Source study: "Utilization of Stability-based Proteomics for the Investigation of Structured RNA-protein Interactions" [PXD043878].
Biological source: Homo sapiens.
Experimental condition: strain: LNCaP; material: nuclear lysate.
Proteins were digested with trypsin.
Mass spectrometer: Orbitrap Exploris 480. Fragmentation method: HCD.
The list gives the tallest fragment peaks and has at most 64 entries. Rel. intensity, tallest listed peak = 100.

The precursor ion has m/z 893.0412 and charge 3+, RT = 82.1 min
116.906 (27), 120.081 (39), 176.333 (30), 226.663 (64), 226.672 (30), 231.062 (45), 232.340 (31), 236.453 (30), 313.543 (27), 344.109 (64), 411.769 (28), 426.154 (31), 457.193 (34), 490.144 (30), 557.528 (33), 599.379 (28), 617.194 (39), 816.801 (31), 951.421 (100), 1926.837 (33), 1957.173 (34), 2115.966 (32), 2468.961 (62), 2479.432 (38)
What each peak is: y8 at 951.42, b3 at 344.11, immonium F at 120.08, b4 at 457.19
ID: (+42.01)-ADDLDFETGDAGASATFPMQC(+45.99)SALR [0.60]